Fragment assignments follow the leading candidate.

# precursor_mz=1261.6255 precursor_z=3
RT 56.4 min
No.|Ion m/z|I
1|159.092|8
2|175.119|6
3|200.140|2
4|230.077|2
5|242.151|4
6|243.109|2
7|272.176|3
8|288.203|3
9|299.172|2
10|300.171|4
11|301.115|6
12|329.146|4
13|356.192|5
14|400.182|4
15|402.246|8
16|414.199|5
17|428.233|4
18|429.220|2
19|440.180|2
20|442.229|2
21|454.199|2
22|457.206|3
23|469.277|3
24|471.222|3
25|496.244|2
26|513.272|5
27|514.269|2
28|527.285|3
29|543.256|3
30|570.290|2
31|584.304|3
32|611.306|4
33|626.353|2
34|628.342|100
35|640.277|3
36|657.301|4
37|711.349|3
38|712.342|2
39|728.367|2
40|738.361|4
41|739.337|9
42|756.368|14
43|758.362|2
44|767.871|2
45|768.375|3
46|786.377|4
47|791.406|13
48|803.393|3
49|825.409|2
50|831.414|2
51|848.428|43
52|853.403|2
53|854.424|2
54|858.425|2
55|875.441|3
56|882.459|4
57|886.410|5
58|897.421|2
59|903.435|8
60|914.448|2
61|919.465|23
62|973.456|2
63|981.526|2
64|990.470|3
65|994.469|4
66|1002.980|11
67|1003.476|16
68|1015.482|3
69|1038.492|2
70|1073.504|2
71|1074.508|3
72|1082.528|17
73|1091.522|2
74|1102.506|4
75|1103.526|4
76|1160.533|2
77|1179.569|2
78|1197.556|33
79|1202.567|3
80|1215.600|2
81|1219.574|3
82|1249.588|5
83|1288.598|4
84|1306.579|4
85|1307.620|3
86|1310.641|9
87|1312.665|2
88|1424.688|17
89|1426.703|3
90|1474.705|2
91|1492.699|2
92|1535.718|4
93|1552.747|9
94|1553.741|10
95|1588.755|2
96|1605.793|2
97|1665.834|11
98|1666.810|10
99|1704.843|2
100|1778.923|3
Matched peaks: {"159.092": "Imm-W", "175.119": "y1+", "230.077": "internal-DN", "242.151": "internal-LQ", "243.109": "internal-QN", "272.176": "a2+", "288.203": "y2+", "299.172": "internal-NAI", "300.171": "b2+", "301.115": "internal-DNA", "329.146": "internal-DNV", "356.192": "internal-LQN", "400.182": "internal-VDNA", "402.246": "y3+", "414.199": "internal-DNAI", "428.233": "b3+", "442.229": "internal-LVDN", "457.206": "internal-QDNV", "469.277": "internal-ILQN", "471.222": "internal-LQDN", "514.269": "internal-WLVD", "543.256": "b4+", "628.342": "y5+", "640.277": "b5-NH3+", "657.301": "b5+", "738.361": "b6-H2O+", "739.337": "b6-NH3+", "756.368": "b6+", "767.871": "y13-H2O++", "768.375": "y13-H2O++ M+1", "791.406": "y6+", "848.428": "y7+", "875.441": "a7+", "886.410": "b7-NH3+", "903.435": "b7+", "919.465": "y8+", "990.470": "b8+", "1073.504": "b9-H2O+", "1074.508": "b9-H2O+ M+1", "1082.528": "y9+", "1091.522": "b9+", "1197.556": "y10+", "1219.574": "b10+", "1288.598": "b11-H2O+", "1310.641": "y11+", "1424.688": "y12+", "1492.699": "b12+", "1535.718": "y13-NH3+", "1552.747": "y13+", "1553.741": "y13+ M+1", "1588.755": "b13-NH3+", "1665.834": "y14+", "1704.843": "b14+", "1778.923": "y15+"}
Sequence: WLQDNVFSTQSWLVDNAILQNIDYAGYPENLR
Match confidence: 0.99
Modifications: none
Formula: C172H252N44O53
Error: +4.5 ppm
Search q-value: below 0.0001
Source protein: Zinc-dependent metalloprotease (Celly_1656, F0RAS4)
Protein positions: 653-684
Observed mass: 3781.855 Da

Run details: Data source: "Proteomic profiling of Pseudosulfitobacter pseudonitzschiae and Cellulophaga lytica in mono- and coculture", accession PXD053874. Species in the dataset: Cellulophaga lytica and Pseudosulfitobacter pseudonitzschiae. Experimental condition: material: cells from agar colonies; medium: RMAR agar (1.2% agar). Cleaved with trypsin. Fragmentation was carried out by HCD, with Orbitrap Exploris 480 as the instrument.